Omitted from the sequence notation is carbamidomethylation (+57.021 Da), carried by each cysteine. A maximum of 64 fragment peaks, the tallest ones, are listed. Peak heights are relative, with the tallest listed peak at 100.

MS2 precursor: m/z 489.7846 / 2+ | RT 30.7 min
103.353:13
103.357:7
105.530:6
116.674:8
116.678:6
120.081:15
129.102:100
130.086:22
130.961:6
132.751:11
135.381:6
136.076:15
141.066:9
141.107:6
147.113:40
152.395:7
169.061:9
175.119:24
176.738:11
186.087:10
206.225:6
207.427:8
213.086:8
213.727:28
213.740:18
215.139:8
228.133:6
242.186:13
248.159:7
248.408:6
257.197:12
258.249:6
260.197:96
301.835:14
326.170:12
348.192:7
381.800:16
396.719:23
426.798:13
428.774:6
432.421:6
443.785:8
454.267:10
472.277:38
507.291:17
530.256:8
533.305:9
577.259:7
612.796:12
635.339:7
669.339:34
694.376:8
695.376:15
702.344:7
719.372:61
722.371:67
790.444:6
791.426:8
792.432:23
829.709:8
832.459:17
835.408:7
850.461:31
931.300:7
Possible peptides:
  KKSYPDLK (prob. 0.99)
Theoretical neutral mass: 977.5546 Da | Bonds covered: 6 of 7 | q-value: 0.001 | Precursor neutral mass: 977.555 Da
Fragment matches: y1-H2O 129.10; y2 260.20; y6 722.37; b6 719.37; y1 147.11; y4 472.28; y7 850.46; y1-NH3 130.09; b7 832.46; b4 507.29; immonium Y 136.08; y2-H2O 242.19; b2 257.20; internal-PDL 326.17; y4-H2O 454.27; internal-PD 213.09; b6-NH3 702.34; y5 635.34

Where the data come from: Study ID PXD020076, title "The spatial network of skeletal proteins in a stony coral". Biological source: Stylophora pistillata. The sample: material: skeleton (cleaned skeletal powder); treatment: BS3 cross-linking; extract: EDTA-soluble skeletal organic matrix. Peptides were produced with trypsin as the protease. Spectrometer: Q Exactive HF.